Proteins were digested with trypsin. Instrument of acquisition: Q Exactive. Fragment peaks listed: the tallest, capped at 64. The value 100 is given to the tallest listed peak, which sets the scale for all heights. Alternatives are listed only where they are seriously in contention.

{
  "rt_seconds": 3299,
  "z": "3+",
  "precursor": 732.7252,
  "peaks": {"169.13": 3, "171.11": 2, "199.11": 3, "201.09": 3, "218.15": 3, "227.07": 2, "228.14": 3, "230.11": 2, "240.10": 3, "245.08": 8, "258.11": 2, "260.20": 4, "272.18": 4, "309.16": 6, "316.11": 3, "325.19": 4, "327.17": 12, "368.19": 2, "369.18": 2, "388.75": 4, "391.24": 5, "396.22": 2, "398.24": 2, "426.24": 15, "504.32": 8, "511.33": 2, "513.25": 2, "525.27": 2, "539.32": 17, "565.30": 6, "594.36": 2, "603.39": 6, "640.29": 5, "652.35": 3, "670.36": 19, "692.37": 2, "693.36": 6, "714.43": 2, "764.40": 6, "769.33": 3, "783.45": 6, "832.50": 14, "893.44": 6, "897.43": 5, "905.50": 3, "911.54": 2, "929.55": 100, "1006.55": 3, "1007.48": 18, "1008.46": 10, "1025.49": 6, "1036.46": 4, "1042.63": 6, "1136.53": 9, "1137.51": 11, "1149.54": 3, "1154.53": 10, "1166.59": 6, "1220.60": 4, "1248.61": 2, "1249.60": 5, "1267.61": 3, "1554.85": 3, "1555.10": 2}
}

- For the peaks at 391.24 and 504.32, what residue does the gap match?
  Peak-to-peak difference 113.08; matches leucine or isoleucine (L/I), residue mass 113.08.

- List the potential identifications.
  QEKPVQAEDELPTQVLMIK
Reliability: near certain, 99%

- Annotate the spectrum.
  internal PT-CO at 171.11, internal PT at 199.11, internal AE at 201.09, internal ED-H2O at 227.07, internal VQ at 228.14, a2 at 230.11, b2-H2O at 240.10, internal ED at 245.08, b2 at 258.11, y2 at 260.20, internal PTQ-H2O at 309.16, internal AED at 316.11, internal PVQ at 325.19, internal PTQ at 327.17, b3-H2O at 368.19, b3-NH3 at 369.18, y3 at 391.24, internal PVQA at 396.22, internal PTQV at 426.24, y4 at 504.32, b9++ at 513.25, internal PVQAE at 525.27, internal PTQVL at 539.32, b5-NH3 at 565.30, y5 at 603.39, internal PVQAED at 640.29, internal PTQVLM at 670.36, b6-H2O at 692.37, b6-NH3 at 693.36, y6-NH3 at 714.43, b7-NH3 at 764.40, y7 at 832.50, b8-NH3 at 893.44, y8-H2O at 911.54, y8 at 929.55, b9-H2O at 1007.48, b9-NH3 at 1008.46, b9 at 1025.49, y9 at 1042.63, b10-H2O at 1136.53, b10-NH3 at 1137.51, b10 at 1154.53, b11-H2O at 1249.60, b11 at 1267.61